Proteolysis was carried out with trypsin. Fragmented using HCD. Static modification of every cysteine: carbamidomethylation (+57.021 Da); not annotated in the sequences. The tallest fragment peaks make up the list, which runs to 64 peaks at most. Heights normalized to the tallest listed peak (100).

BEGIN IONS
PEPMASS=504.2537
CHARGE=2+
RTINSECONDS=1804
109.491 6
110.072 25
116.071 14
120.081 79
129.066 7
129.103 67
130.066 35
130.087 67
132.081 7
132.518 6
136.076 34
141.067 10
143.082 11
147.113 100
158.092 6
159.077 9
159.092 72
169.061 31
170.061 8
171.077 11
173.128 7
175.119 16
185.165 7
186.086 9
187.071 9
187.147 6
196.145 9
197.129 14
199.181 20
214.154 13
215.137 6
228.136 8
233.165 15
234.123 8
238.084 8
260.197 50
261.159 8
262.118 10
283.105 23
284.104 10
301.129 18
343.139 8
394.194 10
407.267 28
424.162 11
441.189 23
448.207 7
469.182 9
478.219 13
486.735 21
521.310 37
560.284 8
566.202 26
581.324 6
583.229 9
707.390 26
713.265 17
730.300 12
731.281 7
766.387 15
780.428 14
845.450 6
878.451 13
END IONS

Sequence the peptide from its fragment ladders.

Precursor (2+) at m/z 504.2537: neutral mass 1006.493 Da.

y series, read from the C-terminus, beginning at water plus a proton (19.018):
y1 147.113: +128.095 = K
y2 260.197: +113.084 = L/I
y3 407.267: +147.070 = F
y4 521.310: +114.043 = N
y5 707.390: +186.080 = W
y7 878.451: +171.061 = tentatively G + N, order unknown
Last y ion to whole peptide (MH+): 129.05 = E

These steps get as far as E(171.061 Da)WNFLK, leaving the gaps open. I and L are not distinguished.

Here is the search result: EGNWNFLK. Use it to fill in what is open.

GN accounts for the 171.061 gap (calc. 171.064).
Its calculated mass is 1006.487 Da, and the precursor gives 1006.493.

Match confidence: firm, 99%
Fragment assignments: 120.08 imm. F; 129.10 y1-H2O; 130.09 y1-NH3; 147.11 y1; 159.08 a2; 159.09 imm. W; 169.06 b2-H2O; 187.07 b2; 234.12 internal-NF-CO; 260.20 y2; 261.16 y4²⁺; 262.12 internal-NF; 283.11 b3-H2O; 301.13 internal-NW; 407.27 y3; 469.18 b4-H2O; 521.31 y4; 583.23 b5-H2O; 707.39 y5; 730.30 b6-H2O; 731.28 b6-NH3; 878.45 y7